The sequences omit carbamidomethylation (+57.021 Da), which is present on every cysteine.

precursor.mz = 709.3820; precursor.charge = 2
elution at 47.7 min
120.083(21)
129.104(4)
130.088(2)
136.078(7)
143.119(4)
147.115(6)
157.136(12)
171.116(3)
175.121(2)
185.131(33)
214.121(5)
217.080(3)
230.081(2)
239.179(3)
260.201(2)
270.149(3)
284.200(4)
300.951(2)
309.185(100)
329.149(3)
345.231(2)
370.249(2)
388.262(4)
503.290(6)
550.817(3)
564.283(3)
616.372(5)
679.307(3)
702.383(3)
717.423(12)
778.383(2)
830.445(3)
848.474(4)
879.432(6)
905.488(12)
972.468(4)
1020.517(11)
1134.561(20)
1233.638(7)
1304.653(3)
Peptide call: IAVNN(deam)GMTLDQIK (prob. 99%)
Mass error: +14.9 ppm | Explained intensity: 48% | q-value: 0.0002 | Protein match: LysM peptidoglycan-binding domain-containing protein (RAK27_17495, A0AAW9KE95) | Observed mass: 1416.749 Da | Residues whose order the peaks leave open: I1-A2
Matched peaks: 129.10 y1-H2O, 130.09 y1-NH3, 143.12 int(AV-CO), 147.12 y1, 157.14 a2, 171.12 int(AV), 185.13 b2, 214.12 int(VN), 230.08 int(NN(deam)), 260.20 y2, 284.20 b3, 329.15 int(VNN(deam)), 370.25 y3-H2O, 388.26 y3, 503.29 y4, 616.37 y5, 717.42 y6, 848.47 y7, 905.49 y8, 1020.52 y9, 1134.56 y10, 1233.64 y11

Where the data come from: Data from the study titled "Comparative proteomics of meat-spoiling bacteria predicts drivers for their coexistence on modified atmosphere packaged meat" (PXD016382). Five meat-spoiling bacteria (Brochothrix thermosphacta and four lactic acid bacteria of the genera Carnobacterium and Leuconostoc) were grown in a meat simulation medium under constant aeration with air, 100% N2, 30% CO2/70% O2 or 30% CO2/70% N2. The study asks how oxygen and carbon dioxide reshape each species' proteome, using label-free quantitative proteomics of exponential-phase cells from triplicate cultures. Recorded for this sample: material: bacterial cells; medium: meat simulation medium; time: exponential growth phase. The proteins underwent trypsin digestion. Acquisition details: instrument Q Exactive HF-X, fragmentation HCD.